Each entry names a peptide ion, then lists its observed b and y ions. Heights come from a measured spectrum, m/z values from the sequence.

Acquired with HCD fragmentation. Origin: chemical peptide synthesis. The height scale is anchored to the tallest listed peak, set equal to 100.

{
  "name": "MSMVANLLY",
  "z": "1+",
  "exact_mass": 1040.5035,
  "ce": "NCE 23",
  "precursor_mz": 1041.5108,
  "msms": [[295.165,4.0,"y(2)"],[350.120,5.0,"b(3)"],[449.189,8.0,"b(4)"],[520.226,9.0,"b(5)"],[522.292,8.0,"y(4)"],[593.329,8.0,"y(5)"],[634.269,18.0,"b(6)"],[692.398,5.0,"y(6)"],[747.353,100.0,"b(7)"],[823.438,4.0,"y(7)"],[860.437,63.0,"b(8)"]]
}

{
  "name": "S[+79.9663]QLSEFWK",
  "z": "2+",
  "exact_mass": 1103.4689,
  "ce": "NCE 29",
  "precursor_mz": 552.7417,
  "msms": [[147.113,22.0,"y(1)"],[296.064,10.0,"b(2)"],[333.192,21.0,"y(2)"],[480.261,14.0,"y(3)"],[609.303,11.0,"y(4)"],[696.335,100.0,"y(5)"],[809.419,72.0,"y(6)"],[937.478,3.0,"y(7)"]]
}

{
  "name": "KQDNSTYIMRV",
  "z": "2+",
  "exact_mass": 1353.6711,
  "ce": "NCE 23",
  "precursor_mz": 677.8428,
  "msms": [[257.161,17.0,"b(2)"],[372.188,26.0,"b(3)"],[405.228,17.0,"y(3)"],[518.312,17.0,"y(4)"],[573.263,9.0,"b(5)"],[613.795,49.0,"y(10)^2"],[619.303,30.0,"b(10)^2"],[681.375,24.0,"y(5)"],[782.423,19.0,"y(6)"],[837.374,11.0,"b(7)"],[869.455,14.0,"y(7)"],[950.458,12.0,"b(8)"],[983.498,47.0,"y(8)"],[1098.525,88.0,"y(9)"],[1226.583,100.0,"y(10)"]]
}

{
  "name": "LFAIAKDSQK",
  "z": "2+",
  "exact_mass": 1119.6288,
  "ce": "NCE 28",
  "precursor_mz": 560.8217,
  "msms": [[147.113,14.0,"y(1)"],[261.160,54.0,"b(2)"],[275.171,2.0,"y(2)"],[332.197,50.0,"b(3)"],[338.685,2.0,"y(6)^2"],[362.203,15.0,"y(3)"],[395.227,8.0,"y(7)^2"],[430.745,54.0,"y(8)^2"],[445.281,6.0,"b(4)"],[477.230,11.0,"y(4)"],[504.280,50.0,"y(9)^2"],[516.318,3.0,"b(5)"],[605.325,19.0,"y(5)"],[676.362,67.0,"y(6)"],[759.440,10.0,"b(7)"],[789.446,44.0,"y(7)"],[846.472,2.0,"b(8)"],[860.484,100.0,"y(8)"],[974.531,5.0,"b(9)"],[1007.552,13.0,"y(9)"]]
}

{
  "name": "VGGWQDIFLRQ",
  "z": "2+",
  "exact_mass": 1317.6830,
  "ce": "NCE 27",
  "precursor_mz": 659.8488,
  "msms": [[147.076,76.0,"y(1)"],[157.097,9.0,"b(2)"],[214.119,7.0,"b(3)"],[303.178,67.0,"y(2)"],[400.198,45.0,"b(4)"],[416.262,45.0,"y(3)"],[528.257,21.0,"b(5)"],[553.293,14.0,"y(8)^2"],[563.330,93.0,"y(4)"],[586.814,18.0,"b(10)^2"],[610.315,10.0,"y(10)^2"],[643.283,12.0,"b(6)"],[676.414,44.0,"y(5)"],[756.367,13.0,"b(7)"],[791.441,100.0,"y(6)"],[903.436,12.0,"b(8)"],[919.500,96.0,"y(7)"],[1105.579,9.0,"y(8)"],[1162.600,16.0,"y(9)"],[1172.621,43.0,"b(10)"],[1219.622,20.0,"y(10)"]]
}

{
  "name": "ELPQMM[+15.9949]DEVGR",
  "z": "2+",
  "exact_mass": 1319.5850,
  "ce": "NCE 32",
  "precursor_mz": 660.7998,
  "msms": [[175.119,3.0,"y(1)"],[232.140,7.0,"y(2)"],[243.134,4.0,"b(2)"],[331.209,5.0,"y(3)"],[427.181,2.0,"y(7)^2"],[460.251,7.0,"y(4)"],[491.210,3.0,"y(8)^2"],[539.736,100.0,"y(9)^2"],[575.278,8.0,"y(5)"],[722.314,9.0,"y(6)"],[853.354,29.0,"y(7)"],[981.413,9.0,"y(8)"],[1078.466,17.0,"y(9)"]]
}